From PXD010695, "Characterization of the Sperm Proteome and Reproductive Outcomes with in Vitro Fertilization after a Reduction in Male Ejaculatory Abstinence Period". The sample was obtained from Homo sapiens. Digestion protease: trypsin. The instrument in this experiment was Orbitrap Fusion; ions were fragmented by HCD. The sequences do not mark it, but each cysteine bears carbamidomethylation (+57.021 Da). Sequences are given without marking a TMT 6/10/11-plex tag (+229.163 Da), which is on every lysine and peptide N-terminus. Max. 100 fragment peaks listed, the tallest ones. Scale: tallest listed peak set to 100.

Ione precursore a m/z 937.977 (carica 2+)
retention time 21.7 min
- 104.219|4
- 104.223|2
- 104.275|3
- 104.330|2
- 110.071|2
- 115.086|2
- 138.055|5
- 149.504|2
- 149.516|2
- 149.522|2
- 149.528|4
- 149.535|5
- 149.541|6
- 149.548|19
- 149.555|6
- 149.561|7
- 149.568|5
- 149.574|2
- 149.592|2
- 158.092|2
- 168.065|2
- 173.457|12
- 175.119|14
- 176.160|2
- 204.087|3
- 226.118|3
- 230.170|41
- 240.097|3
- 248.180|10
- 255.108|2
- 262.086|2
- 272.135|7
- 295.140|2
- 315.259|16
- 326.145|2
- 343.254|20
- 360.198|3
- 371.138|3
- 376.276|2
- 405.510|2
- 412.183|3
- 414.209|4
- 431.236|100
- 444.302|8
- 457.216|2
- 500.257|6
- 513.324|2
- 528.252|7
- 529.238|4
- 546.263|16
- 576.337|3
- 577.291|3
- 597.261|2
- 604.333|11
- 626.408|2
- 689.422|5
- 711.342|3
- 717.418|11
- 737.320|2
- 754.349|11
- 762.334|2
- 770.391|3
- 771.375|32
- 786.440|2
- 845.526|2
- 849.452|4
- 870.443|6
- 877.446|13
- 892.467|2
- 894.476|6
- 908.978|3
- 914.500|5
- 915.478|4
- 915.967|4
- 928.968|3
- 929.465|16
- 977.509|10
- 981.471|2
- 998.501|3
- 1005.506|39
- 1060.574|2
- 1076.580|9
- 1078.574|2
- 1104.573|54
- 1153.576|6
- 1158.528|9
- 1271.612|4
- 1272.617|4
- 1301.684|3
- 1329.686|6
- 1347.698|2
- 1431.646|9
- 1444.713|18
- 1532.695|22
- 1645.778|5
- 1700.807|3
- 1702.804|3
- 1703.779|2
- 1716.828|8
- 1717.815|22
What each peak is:
- y1-NH3, 158.092
- y1, 175.119
- internal-PQ, 226.118
- whole tag, 230.170
- internal-TC, 262.086
- y2-NH3, 272.135
- a1, 315.259
- b1, 343.254
- y3, 360.198
- internal-PQN(+0.98)A, 412.183
- y4-NH3, 414.209
- y4, 431.236
- b2, 444.302
- y5-NH3, 529.238
- y5, 546.263
- a3, 576.337
- internal-PQN(+0.98)AAN, 597.261
- b3, 604.333
- a4, 689.422
- b4, 717.418
- y7-NH3, 754.349
- y7, 771.375
- a5, 849.452
- y8, 870.443
- b5, 877.446
- precursor-H2O²⁺, 928.968
- precursor-NH3²⁺, 929.465
- a6, 977.509
- y9-NH3, 981.471
- y9, 998.501
- b6, 1005.506
- a7, 1076.580
- b7, 1104.573
- y10, 1158.528
- y11, 1271.612
- y11 iso1, 1272.617
- a9, 1301.684
- b9, 1329.686
- y12, 1431.646
- b10, 1444.713
- y13, 1532.695
Candidate: ITCLCQVPQN(+0.98)AANR (confidence 0.99)
Modified residues: deamidation on N10
Monoisotopic mass: 1873.9341 Da
Cleavages seen: 11 of 13
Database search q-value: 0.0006
Taxon: Homo sapiens
Order taken from the database: P8-Q9, A12-N13